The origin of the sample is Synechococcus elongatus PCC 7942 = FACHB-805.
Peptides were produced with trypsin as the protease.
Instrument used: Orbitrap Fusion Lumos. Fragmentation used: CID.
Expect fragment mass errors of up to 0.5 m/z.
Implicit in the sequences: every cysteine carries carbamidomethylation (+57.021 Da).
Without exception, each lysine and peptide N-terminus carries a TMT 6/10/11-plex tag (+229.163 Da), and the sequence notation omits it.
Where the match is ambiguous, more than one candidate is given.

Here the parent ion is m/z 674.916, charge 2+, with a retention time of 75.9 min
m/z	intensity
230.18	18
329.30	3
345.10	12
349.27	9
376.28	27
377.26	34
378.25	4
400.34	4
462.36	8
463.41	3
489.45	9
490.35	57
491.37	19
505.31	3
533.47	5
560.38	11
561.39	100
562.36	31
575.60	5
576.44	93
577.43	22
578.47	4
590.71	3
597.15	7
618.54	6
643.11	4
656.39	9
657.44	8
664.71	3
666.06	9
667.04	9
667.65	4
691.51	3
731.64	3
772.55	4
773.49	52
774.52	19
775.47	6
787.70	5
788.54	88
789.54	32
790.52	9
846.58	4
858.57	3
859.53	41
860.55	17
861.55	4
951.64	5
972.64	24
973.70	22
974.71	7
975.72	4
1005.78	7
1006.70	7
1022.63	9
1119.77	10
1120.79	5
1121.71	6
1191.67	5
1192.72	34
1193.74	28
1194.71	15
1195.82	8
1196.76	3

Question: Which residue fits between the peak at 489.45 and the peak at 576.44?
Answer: The observed gap, 86.99, agrees with the residue mass of serine (S), 87.03.

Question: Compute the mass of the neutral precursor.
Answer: By the relation M = (m/z − 1.00728) × 2, M is 1347.817 Da.

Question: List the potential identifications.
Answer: FLAPDSLK (confidence 0.99)

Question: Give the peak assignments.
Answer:
a1	349.27
y1	376.28
b1	377.26
b1 iso1	378.25
a2	462.36
y2	489.45
b2	490.35
b2 iso1	491.37
a3	533.47
b3	561.39
b3 iso1	562.36
y3	576.44
y3 iso1	577.43
parent-H2O 2+	666.06
y4	691.51
b5	773.49
b5 iso1	774.52
y5	788.54
y5 iso1	789.54
y6	859.53
b6	860.55
b6 iso1	861.55
y7	972.64

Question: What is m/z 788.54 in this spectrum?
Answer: The peak at m/z 788.54 is the ion y5, which here means the last 5 residues (PDSLK), charge 1+.

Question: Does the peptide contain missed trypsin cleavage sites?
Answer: No, none.

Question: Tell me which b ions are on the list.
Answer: b1, b2, b3, b5 and b6.